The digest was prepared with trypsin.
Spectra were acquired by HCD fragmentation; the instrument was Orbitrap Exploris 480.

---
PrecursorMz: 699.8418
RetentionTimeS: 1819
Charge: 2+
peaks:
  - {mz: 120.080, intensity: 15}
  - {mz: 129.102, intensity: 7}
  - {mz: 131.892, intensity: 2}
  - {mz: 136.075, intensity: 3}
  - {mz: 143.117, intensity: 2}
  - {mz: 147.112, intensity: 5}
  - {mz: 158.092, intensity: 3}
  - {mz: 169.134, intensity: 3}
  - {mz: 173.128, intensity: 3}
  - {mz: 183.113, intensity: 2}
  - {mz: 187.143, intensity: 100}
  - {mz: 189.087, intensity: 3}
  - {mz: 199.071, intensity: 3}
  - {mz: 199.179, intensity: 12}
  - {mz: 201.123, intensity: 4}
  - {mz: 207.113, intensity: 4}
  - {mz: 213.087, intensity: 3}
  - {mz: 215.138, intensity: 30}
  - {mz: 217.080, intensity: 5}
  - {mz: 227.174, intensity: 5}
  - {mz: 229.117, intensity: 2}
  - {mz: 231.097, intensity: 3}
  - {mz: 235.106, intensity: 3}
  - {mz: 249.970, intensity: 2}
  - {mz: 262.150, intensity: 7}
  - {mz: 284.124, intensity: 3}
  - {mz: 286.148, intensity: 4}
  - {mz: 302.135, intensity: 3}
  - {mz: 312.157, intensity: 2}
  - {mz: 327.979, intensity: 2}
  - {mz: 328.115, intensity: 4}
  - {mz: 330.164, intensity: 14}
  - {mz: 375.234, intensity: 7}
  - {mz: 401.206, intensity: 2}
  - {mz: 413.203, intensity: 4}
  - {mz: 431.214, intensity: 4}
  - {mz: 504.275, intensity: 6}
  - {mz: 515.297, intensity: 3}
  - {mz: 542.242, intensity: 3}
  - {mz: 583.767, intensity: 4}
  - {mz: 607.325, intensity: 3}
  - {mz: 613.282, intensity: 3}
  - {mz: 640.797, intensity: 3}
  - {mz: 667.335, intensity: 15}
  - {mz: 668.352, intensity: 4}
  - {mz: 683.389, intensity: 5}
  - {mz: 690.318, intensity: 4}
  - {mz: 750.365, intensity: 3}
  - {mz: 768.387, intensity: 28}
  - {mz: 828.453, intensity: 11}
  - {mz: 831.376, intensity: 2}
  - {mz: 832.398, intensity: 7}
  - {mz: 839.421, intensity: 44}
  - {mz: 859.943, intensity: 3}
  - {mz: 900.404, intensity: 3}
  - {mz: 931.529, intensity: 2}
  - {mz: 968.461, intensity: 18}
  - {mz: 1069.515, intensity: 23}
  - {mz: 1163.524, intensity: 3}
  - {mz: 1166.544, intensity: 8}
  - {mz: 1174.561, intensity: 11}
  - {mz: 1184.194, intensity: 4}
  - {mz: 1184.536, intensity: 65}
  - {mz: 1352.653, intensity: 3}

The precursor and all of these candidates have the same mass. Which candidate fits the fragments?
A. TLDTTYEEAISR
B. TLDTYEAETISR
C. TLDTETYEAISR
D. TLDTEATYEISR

Select D (TLDTEATYEISR). Per candidate, the matched b and y ions number 8 for A, 8 for B, 9 for C and 12 for D.

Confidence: firm
Fragment annotation: {"262.150": "y2", "375.234": "y3", "504.275": "y4", "667.335": "y5", "768.387": "y6", "839.421": "y7", "968.461": "y8", "1069.515": "y9", "1184.536": "y10", "215.138": "b2", "330.164": "b3", "431.214": "b4", "158.092": "y1-NH3", "750.365": "y6-H2O", "583.767": "y10-H2O²⁺", "640.797": "y11-NH3²⁺", "312.157": "b3-H2O", "413.203": "b4-H2O", "542.242": "b5-H2O", "613.282": "b6-H2O", "187.143": "a2", "173.128": "internal IS-CO", "183.113": "internal IS-H2O", "189.087": "internal DT-CO", "199.071": "internal DT-H2O", "201.123": "internal IS", "213.087": "internal TE-H2O", "217.080": "internal DT", "229.117": "internal LD", "231.097": "internal TE", "284.124": "internal TEA-H2O", "302.135": "internal TEA", "136.075": "immonium Y"}